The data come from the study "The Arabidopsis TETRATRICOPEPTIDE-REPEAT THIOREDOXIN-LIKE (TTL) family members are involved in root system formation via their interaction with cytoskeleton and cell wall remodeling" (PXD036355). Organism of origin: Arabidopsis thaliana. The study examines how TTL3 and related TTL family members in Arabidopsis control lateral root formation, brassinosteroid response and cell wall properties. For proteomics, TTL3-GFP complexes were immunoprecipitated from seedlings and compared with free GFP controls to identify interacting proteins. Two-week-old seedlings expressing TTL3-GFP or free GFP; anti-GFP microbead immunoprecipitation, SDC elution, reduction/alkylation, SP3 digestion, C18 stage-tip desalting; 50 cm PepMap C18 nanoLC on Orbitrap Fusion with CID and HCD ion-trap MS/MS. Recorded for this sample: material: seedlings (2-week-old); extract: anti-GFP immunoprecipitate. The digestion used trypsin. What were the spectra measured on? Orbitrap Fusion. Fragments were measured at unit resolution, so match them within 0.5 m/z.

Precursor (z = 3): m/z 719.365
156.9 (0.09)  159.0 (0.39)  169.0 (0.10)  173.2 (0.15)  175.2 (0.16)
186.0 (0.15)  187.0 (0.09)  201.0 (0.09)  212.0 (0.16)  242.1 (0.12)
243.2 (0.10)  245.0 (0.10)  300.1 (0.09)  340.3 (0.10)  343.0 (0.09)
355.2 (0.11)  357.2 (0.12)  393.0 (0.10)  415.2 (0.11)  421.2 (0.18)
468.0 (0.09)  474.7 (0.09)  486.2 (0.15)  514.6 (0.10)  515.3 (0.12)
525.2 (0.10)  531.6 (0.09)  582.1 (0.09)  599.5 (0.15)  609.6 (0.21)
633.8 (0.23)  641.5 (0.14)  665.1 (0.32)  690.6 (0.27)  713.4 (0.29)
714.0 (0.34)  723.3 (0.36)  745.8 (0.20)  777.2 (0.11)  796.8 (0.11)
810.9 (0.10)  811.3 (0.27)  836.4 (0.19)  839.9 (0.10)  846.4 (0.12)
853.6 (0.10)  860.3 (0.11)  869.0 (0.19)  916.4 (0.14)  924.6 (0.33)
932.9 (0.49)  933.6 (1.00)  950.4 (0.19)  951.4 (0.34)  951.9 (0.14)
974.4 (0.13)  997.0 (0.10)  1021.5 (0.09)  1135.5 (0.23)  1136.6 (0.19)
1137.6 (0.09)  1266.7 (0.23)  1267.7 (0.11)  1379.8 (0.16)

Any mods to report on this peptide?
Yes, the peptide has carbamidomethylation on K9.

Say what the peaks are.
y_1 +R (175.2) | y_6 (723.3) | y_7 +L (836.4) | y_8 +N (950.4) | y_9 +K[Carbamidomethyl] (1135.5) | y_10 +M (1266.7) | y_10²⁺ (633.8) | y_11 +L (1379.8) | y_11²⁺ (690.6) | y_13²⁺ +IQ (811.3) | y_15²⁺ +ED (932.9) | y_16²⁺ +K (997.0) | y_16³⁺ (665.1) | b_3 +YKE (421.2) | b_6 +DIQ (777.2) | b_8 +LM (1021.5) | precursor-H2O³⁺ (713.4) | y_9 iso1 (1136.6) | y_10 iso1 (1267.7)

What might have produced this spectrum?
YKEDIQLMK[Carbamidomethyl]NLNTDAFR [0.90]

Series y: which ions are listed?
y1, y6, y7, y8, y9, y10, y11, y13, y15 and y16.

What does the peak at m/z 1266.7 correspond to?
You are looking at y_10 at m/z 1266.7, which corresponds to the last 10 residues (MKNLNTDAFR), charge 1+.